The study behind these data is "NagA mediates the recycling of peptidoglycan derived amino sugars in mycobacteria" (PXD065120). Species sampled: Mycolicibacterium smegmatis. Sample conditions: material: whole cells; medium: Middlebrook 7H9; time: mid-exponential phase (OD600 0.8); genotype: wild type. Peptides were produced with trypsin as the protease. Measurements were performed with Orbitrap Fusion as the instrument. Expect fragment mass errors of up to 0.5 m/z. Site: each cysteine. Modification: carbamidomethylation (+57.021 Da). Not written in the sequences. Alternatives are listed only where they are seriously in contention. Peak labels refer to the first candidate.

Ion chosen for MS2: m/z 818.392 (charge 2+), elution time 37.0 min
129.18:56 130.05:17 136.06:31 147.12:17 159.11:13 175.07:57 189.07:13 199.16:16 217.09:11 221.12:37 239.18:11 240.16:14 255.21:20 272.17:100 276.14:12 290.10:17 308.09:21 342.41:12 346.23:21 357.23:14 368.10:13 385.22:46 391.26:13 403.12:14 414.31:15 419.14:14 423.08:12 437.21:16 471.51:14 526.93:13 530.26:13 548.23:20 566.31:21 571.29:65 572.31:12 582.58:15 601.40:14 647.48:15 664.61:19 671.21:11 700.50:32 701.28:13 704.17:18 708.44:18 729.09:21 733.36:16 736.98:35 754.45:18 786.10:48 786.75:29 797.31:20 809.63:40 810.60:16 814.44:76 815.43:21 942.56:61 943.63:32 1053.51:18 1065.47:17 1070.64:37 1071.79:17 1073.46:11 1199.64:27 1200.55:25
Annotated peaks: y2 at 272.17 | y6 at 814.44 | y4 at 571.29 | y7 at 942.56 | y1 at 175.07 | y3 at 385.22 | parent-H2O²⁺ at 809.63 | y8 at 1070.64 | b2 at 221.12 | y12²⁺ at 736.98 | y7 isotope at 943.63 | y5 at 700.50 | y9 at 1199.64 | y9 isotope at 1200.55 | b3 at 308.09 | b5 at 566.31 | y6 isotope at 815.43 | b5-H2O at 548.23 | y2-NH3 at 255.21 | y11²⁺ at 708.44 | y8 isotope at 1071.79 | b3-H2O at 290.10 | b9 at 1065.47 | b4 at 437.21 | b4-H2O at 419.14 | W immonium at 159.11 | y4 isotope at 572.31
Leading candidate: YGSEEQKNEWLPR
Estimated confidence: 0.99
PTMs: none
Elemental formula: C72H106N20O24
Calculated mass: 1634.7689 Da
Matched intensity: 58%
Bonds covered: 12 of 12
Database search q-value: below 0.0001
Protein: Acyl CoA dehydrogenase (MSMEI_6506, I7GBF0)
Position in protein: 119-131
Species: Mycolicibacterium smegmatis
Observed mass: 1634.769 Da